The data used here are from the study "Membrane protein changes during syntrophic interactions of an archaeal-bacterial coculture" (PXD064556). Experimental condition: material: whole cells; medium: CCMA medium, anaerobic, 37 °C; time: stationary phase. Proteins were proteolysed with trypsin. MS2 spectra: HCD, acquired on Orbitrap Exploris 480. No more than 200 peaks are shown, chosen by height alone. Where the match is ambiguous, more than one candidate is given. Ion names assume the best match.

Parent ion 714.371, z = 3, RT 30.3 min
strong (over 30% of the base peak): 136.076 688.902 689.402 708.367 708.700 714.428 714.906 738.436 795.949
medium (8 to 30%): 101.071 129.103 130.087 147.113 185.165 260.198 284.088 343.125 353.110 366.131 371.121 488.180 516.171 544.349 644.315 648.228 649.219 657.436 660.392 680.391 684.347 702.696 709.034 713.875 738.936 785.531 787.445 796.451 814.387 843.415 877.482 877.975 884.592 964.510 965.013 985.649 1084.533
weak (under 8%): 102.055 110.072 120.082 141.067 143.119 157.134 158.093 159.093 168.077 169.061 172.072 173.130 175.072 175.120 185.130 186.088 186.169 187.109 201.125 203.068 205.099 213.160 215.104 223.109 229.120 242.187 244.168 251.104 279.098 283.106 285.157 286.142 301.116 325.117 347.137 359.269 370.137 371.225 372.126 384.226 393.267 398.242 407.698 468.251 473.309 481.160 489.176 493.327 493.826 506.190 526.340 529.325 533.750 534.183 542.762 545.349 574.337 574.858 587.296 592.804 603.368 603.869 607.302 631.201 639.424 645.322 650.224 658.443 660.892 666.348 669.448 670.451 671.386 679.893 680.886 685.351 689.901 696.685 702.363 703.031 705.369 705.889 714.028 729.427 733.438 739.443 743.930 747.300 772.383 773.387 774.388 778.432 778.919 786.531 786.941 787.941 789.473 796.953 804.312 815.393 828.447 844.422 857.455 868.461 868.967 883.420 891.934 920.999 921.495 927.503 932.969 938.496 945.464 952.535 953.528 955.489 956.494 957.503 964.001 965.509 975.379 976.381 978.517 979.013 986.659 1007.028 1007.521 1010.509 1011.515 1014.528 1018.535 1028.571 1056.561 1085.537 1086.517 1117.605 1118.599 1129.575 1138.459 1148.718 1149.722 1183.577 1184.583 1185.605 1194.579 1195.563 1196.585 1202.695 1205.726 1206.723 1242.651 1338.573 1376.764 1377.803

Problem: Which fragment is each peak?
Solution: y1 = 147.113; y2 = 260.198; y3 = 359.269; y4 = 473.309; y5 = 544.349; y6 = 657.436; y7 = 785.531; y7^2 = 393.267; y8 = 884.592; y9 = 985.649; y9^2 = 493.327; y10 = 1148.718; y10^2 = 574.858; y11 = 1205.726; y11^2 = 603.368; y12^2 = 660.392; y13^2 = 688.902; y14^2 = 738.436; y15^2 = 795.949; y16^2 = 877.482; y17^2 = 920.999; y18^2 = 978.517; y19^2 = 1007.028; b2 = 186.088; b3 = 301.116; y1-H2O = 129.103; y1-NH3 = 130.087; y2-H2O = 242.187; y13-H2O^2 = 679.893; y13-NH3^2 = 680.391; y14-H2O^2 = 729.427; y15-H2O^2 = 786.941; y15-NH3^2 = 787.445; b2-H2O = 168.077; b2-NH3 = 169.061; b3-H2O = 283.106; b3-NH3 = 284.088; b4-H2O = 370.137; b4-NH3 = 371.121; b5-NH3 = 534.183; b6-H2O = 648.228; b6-NH3 = 649.219; b7-H2O = 747.300; b8-H2O = 804.312; b10-H2O = 975.379; b11-H2O = 1138.459; b13-H2O = 1338.573; a1 = 101.071; a2 = 158.093; parent-H2O^3 = 708.367; IA-CO internal = 157.134; GN internal = 172.072; TV-CO internal = 173.130; DS-CO internal = 175.072; IA internal = 185.130; VL-CO internal = 185.165; DV-CO internal = 187.109; TV internal = 201.125; DS internal = 203.068; VL internal = 213.160; DV internal = 215.104; SY-CO internal = 223.109; SY internal = 251.104; YD internal = 279.098; ANV internal = 285.157; DSY internal = 366.131; IANV internal = 398.242; DSYD internal = 481.160; immonium Y = 136.076; VL-CO internal+i = 186.169; b4-NH3+i = 372.126; y9^2+i = 493.826; y5+i = 545.349; y11^2+i = 603.869; b6-NH3+i = 650.224; y6+i = 658.443; y12^2+i = 660.892; y13^2+i = 689.402; y13^2+2i = 689.901; parent-H2O^3+i = 708.700; parent-H2O^3+2i = 709.034; y14^2+i = 738.936; y14^2+2i = 739.443; y7+i = 786.531; y15-NH3^2+i = 787.941; y15^2+i = 796.451; y15^2+2i = 796.953; y16^2+i = 877.975; y17^2+i = 921.495; b10-H2O+i = 976.381; y18^2+i = 979.013; y9+i = 986.659; y19^2+i = 1007.521; y10+i = 1149.722; y11+i = 1206.723

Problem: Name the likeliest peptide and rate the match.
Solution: QGDSYDVGNGYTVKIANVLK - almost certain, 99%

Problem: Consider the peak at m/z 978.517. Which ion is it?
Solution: What appears at m/z 978.517 is y18^2, namely the last 18 residues (DSYDVGNGYTVKIANVLK), charge 2+.

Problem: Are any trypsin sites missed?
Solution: 1 altogether: after K14.

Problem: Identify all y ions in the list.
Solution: y1, y2, y3, y4, y5, y6, y7, y8, y9, y10, y11, y12, y13, y14, y15, y16, y17, y18 and y19.

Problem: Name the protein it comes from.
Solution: S-layer protein (slp, Q6M088, Methanococcus maripaludis), residues 283 to 302.